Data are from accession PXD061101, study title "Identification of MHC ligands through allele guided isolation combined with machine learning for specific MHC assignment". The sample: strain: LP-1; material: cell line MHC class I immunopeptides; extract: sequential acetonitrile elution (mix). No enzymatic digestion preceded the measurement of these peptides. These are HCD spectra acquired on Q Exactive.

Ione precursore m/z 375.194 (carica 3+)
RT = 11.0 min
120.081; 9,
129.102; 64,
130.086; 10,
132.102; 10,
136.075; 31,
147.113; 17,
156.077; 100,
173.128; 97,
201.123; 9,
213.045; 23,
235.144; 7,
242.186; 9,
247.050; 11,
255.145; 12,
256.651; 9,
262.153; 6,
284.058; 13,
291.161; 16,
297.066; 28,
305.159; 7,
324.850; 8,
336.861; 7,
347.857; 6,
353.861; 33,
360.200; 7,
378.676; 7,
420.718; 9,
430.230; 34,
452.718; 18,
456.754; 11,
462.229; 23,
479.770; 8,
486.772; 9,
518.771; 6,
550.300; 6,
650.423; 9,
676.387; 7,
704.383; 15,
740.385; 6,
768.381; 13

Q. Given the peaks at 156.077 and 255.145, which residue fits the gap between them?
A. The gap amounts to 99.068; the matching residue is valine (V) at residue mass 99.068.

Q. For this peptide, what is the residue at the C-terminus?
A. Histidine, symbol H.

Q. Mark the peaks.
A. y1+ 156.077, y2+ 255.145, y7++ 462.229, y8++ 518.771, b2+ 201.123, b5++ 305.159, b6++ 378.676, y7-CH4SO++ 430.230, y8-CH4SO++ 486.772, a2+ 173.128, p-CH4SO+++ 353.861

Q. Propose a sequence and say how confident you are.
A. SLDRHM(+15.99)LVH
Probability: 99%

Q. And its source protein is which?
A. Ras-responsive element-binding protein 1 (RREB1, Q92766), residues 111 to 119.

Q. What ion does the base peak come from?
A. m/z 156.077 is identified as y1+, representing the last residue (H), charge 1+.